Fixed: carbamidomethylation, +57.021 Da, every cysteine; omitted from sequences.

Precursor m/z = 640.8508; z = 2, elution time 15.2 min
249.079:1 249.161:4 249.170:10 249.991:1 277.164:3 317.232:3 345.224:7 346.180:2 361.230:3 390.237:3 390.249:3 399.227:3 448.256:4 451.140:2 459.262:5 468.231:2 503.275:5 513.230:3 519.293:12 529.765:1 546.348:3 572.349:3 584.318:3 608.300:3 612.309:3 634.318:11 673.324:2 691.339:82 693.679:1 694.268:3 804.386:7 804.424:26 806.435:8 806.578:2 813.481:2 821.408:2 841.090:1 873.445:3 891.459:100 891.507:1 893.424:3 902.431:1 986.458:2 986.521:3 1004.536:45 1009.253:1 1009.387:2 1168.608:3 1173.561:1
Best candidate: LYISLGDASVSR (99%)
Elemental formula: C56H93N15O19
Mass error: +7.7 ppm
Explained intensity: 74%
Cleavages seen: 7 of 11
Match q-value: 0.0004
Residues whose order the peaks leave open: L1-Y2, S9-R12
Labelled peaks: a2+ at 249.161 | b3+ at 390.237 | y4+ at 448.256 | b4-H2O+ at 459.262 | y5+ at 519.293 | b5-H2O+ at 572.349 | y6+ at 634.318 | y7-H2O+ at 673.324 | y7+ at 691.339 | y8+ at 804.424 | y9-H2O+ at 873.445 | y9+ at 891.459 | y10-H2O+ at 986.521 | y10+ at 1004.536

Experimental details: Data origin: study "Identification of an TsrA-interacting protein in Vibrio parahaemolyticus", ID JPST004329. Experimental condition: organism: Vibrio parahaemolyticus; strain: RIMD2210633. Cleavage enzyme: trypsin.